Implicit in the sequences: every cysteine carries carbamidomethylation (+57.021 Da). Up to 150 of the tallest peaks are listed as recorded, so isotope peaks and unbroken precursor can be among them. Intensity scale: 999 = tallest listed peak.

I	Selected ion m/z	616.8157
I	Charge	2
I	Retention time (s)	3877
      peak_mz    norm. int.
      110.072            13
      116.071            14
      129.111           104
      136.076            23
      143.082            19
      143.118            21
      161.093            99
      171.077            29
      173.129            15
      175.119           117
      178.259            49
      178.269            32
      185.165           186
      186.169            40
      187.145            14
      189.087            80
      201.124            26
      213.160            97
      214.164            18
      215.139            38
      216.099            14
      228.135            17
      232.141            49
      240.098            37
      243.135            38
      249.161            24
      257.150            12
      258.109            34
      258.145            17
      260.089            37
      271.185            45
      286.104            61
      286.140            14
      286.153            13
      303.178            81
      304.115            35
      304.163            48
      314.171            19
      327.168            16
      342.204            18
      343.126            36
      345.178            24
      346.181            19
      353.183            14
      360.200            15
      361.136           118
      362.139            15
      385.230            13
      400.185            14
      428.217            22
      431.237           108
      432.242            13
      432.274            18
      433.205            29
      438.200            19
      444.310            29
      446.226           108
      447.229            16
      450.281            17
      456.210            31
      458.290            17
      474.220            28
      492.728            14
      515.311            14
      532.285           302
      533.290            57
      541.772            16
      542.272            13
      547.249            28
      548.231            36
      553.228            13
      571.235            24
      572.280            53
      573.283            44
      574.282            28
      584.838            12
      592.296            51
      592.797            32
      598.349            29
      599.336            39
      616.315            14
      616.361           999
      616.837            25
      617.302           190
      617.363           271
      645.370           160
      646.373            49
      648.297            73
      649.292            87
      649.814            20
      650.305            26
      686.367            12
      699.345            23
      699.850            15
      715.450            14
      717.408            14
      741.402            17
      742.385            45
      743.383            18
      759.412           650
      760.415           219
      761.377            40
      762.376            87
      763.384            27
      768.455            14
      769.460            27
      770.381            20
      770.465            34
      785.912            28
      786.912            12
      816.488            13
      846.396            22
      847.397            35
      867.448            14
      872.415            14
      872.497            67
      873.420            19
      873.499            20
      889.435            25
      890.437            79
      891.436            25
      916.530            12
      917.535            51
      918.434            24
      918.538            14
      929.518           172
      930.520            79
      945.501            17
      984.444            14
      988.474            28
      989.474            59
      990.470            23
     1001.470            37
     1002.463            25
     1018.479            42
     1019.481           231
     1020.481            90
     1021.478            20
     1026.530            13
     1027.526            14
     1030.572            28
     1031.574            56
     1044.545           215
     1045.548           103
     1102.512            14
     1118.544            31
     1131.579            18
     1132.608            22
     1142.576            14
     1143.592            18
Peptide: TSDGINLTQAGR
ID confidence: 0.99
Next best: nothing close
Theoretical neutral mass: 1231.6157 Da | Precursor error: +0.9 ppm | Share of listed intensity explained: 41% | Cleavages seen: 11 of 11 | From protein: Hypothetical conserved protein (RHE_CH03563, Q2K4B7) | Position in protein: 290-301 | Species: Rhizobium etli
Fragment ions:
y7+: 759.412
y5+: 532.285
y7+ isotope: 760.415
y10+: 1044.545
y9+: 929.518
y6+: 645.370
b4+: 361.136
y1+: 175.119
y4+: 431.237
a5+: 446.226
y10+ isotope: 1045.548
a2+: 161.093
y3+: 303.178
b2+: 189.087
y9+ isotope: 930.520
y8+: 872.497
b3-H2O+: 286.104
y5+ isotope: 533.290
y2+: 232.141
y6+ isotope: 646.373
y7-NH3+: 742.385
internal LT: 215.139
internal SDG: 260.089
b4-H2O+: 343.126
b3+: 304.115
b5-H2O+: 456.210
b2-H2O+: 171.077
b5+: 474.220
b6-NH3+: 571.235
y8+ isotope: 873.499
y11+: 1131.579
y7-NH3+ isotope: 743.383
internal IN: 228.135
y7-H2O+: 741.402
a5+ isotope: 447.229
b4+ isotope: 362.139
y10-NH3+: 1027.526
internal DGIN: 400.185
internal DGI: 286.140
internal LT-CO: 187.145
y10-H2O+: 1026.530
y3-NH3+: 286.153
y4+ isotope: 432.242
Probable second peptide in the scan: IEAACIPDNAR (2+, m/z 615.30): b2+ 243.135, b3+ 314.171, y3+ 360.200, y5+ 572.280, b9+ 984.444

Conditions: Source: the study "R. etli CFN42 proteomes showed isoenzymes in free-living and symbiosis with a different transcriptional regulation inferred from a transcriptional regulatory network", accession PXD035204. Material from Rhizobium etli CFN 42 was analysed. Conditions of this sample: strain: CFN42; material: free-living cells; setting: free-living culture; time: 6 h growth; medium: minimal medium with ammonium chloride and succinate. Cleaved with trypsin. The fragmentation method was HCD, and the measurements were made on LTQ.